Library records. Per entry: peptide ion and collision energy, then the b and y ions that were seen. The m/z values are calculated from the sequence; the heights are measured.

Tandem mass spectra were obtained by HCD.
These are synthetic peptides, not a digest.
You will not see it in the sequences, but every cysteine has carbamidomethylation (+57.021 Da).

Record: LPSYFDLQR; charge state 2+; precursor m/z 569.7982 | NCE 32
175.12 67 y1
211.14 130 b2
298.18 50 b3
303.18 32 y2
339.68 8 y5²⁺
416.26 208 y3
421.21 12 y6²⁺
461.24 12 b4
464.73 3 y7²⁺
513.26 868 y8²⁺
531.29 189 y4
678.36 427 y5
723.33 17 b6
836.42 2 b7
841.42 451 y6
928.45 999 y7
964.48 3 b8
1025.51 260 y8

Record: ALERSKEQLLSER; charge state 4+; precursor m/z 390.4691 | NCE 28
175.12 103 y1
185.13 49 b2
196.10 8 y3²⁺
235.64 1 b4²⁺
252.64 7 y4²⁺
304.16 34 y2
314.17 2 b3
314.84 1 b8³⁺
343.20 31 b6²⁺
352.53 2 b9³⁺
391.19 999 y3
407.72 11 b7²⁺
415.90 11 y10³⁺
458.92 158 y11³⁺
462.25 2 b12³⁺
470.27 45 b4
471.75 63 b8²⁺
496.61 163 y12³⁺
501.78 2 y8²⁺
504.28 150 y4
528.30 72 b9²⁺
545.30 2 y9²⁺
557.30 8 b5
584.84 1 b10²⁺
617.36 26 y5
623.35 2 y10²⁺
628.35 1 b11²⁺
685.40 8 b6
687.87 2 y11²⁺
744.41 3 y12²⁺
745.42 6 y6
814.44 7 b7
874.46 2 y7
942.50 3 b8

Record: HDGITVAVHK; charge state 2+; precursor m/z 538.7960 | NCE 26
147.11 174 y1
253.09 999 b2
284.17 578 y2
310.11 112 b3
383.24 88 y3
423.20 338 b4
454.28 107 y4
465.74 670 b9²⁺
553.35 72 y5
623.31 92 b6
654.39 319 y6
694.35 264 b7
793.42 848 b8
824.50 834 y8
930.48 186 b9
939.53 726 y9

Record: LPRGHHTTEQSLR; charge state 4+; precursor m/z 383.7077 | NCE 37
175.12 999 y1
288.20 532 y2
349.70 231 b6²⁺
367.25 41 b3
375.24 919 y3
400.22 180 b7²⁺
450.74 77 b8²⁺
503.29 154 y4
515.26 53 b9²⁺
561.33 721 b5
579.29 37 b10²⁺
698.38 155 b6

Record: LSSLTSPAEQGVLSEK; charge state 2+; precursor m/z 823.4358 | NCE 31
147.11 93 y1
201.12 175 b2
276.16 61 y2
288.16 193 b3
363.19 177 y3
401.24 32 b4
476.27 164 y4
502.29 73 b5
529.28 242 y10²⁺
572.80 69 y11²⁺
589.32 41 b6
632.36 144 y6
760.42 118 y7
889.46 83 y8
960.50 101 y9
1057.55 999 y10
1144.58 518 y11
1245.63 409 y12
1358.72 31 y13
1445.75 37 y14